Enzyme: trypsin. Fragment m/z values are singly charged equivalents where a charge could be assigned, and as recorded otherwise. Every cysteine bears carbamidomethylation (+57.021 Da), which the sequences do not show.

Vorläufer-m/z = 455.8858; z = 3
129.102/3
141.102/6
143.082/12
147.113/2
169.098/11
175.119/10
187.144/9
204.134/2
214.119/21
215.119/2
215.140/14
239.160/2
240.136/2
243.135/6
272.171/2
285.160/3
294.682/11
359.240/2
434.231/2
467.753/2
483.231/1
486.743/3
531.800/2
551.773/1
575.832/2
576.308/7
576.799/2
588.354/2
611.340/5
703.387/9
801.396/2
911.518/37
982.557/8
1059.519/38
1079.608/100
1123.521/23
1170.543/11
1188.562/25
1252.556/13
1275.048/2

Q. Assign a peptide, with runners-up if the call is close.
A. IESAM[Oxidation]DDSAVRR (prob. 99%)

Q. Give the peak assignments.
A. 175.119 y1, 215.140 a2, 243.135 b2, 294.682 y5(2+), 483.231 y8(2+), 588.354 y5, 703.387 y6, 801.396 y7-17, 1059.519 y10-64, 1123.521 y10, 1188.562 y11-64, 1252.556 y11

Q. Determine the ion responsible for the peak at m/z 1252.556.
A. The peak at m/z 1252.556 belongs to y11, i.e. the last 11 residues (ESAMDDSAVRR), charge 1+.

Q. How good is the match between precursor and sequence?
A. The mass error is +0.1 ppm, as the calculated m/z is 455.8858.

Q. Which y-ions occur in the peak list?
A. y1, y5, y6, y8, y10 and y11.